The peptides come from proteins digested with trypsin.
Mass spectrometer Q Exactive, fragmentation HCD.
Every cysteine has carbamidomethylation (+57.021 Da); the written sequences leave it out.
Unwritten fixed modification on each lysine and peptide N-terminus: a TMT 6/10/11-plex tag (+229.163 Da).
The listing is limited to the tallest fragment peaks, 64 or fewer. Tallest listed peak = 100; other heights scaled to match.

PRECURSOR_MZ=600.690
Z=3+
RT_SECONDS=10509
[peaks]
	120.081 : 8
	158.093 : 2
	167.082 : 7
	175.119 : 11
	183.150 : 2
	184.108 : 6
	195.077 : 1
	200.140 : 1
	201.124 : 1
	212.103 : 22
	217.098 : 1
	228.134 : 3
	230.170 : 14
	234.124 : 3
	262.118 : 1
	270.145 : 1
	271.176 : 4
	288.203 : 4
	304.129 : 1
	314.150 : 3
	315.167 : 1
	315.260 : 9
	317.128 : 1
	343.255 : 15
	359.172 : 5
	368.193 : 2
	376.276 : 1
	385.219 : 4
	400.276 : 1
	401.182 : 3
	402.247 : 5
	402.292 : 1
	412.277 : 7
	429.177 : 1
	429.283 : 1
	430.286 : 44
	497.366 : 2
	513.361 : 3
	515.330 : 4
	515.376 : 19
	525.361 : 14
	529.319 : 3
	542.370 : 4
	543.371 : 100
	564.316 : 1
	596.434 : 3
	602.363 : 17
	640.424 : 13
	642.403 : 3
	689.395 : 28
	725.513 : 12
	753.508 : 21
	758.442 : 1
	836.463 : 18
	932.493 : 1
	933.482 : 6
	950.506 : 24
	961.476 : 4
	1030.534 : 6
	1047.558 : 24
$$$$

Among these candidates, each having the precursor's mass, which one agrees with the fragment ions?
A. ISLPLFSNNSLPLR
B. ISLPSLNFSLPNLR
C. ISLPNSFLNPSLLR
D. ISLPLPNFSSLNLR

D (ISLPLPNFSSLNLR).

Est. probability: 0.99
Matched peaks: 543.37 b3 | 430.29 b2 | 689.40 y6 | 1047.56 y9 | 950.51 y8 | 212.10 internal-PN | 753.51 b5 | 515.38 a3 | 836.46 y7 | 602.36 y5 | 343.26 b1 | 525.36 b3-H2O | 230.17 whole tag | 640.42 b4 | 725.51 a5 | 175.12 y1 | 315.26 a1 | 120.08 imm F | 412.28 b2-H2O | 184.11 internal-PN-CO | 1030.53 y9-NH3 | 933.48 y8-NH3 | 402.25 y3 | 359.17 internal-PNF | 288.20 y2 | 385.22 y3-NH3 | 515.33 y4 | 271.18 y2-NH3 | 228.13 internal-LN | 234.12 internal-NF-CO | 158.09 y1-NH3 | 200.14 internal-LN-CO | 402.29 a2 | 201.12 internal-SL | 315.17 internal-SLN | 262.12 internal-NF | 932.49 y8-H2O